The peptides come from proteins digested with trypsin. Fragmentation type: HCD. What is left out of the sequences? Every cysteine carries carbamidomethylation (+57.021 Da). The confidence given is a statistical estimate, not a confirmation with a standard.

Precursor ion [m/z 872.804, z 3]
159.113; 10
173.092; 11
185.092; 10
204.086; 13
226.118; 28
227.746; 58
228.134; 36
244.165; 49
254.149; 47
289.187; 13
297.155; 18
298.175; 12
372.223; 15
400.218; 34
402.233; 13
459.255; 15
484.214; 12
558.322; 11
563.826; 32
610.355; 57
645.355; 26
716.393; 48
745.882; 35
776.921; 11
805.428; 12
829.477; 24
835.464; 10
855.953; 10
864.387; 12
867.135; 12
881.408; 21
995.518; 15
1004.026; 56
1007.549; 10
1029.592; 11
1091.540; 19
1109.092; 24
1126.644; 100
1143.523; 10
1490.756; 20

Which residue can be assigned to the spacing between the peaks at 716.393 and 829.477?
The match is leucine or isoleucine (L/I): gap 113.084, residue mass 113.084.

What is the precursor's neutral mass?
By the relation M = (m/z − 1.00728) × 3, M is 2615.390 Da.

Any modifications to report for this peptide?
No, none to report.

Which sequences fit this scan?
  ATVQPLPQATGPSNQPSLLASVSQPK (99%)

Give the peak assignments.
b2 173.092 | int PS 185.092 | int QP 226.118 | int VQ 228.134 | y2 244.165 | b3-H2O 254.149 | int PQA 297.155 | int PSL 298.175 | y3 372.223 | b4 400.218 | y4 459.255 | y5 558.322 | y11 2+ 563.826 | b6 610.355 | y6 645.355 | y7 716.393 | y15 2+ 776.921 | y16 2+ 805.428 | y8 829.477 | b8 835.464 | y17 2+ 855.953 | precursor-NH3 3+ 867.135 | y20-NH3 2+ 995.518 | y20 2+ 1004.026 | b10 1007.549 | y10 1029.592 | y22 2+ 1109.092 | y11 1126.644 | b15 1490.756

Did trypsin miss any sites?
Zero missed sites.

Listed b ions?
b2, b4, b6, b8, b10 and b15.

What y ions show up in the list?
y2, y3, y4, y5, y6, y7, y8, y10, y11, y15, y16, y17, y20 and y22.

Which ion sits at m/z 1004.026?
The peak at m/z 1004.026 belongs to y20 2+, i.e. the last 20 residues (PQATGPSNQPSLLASVSQPK), charge 2+.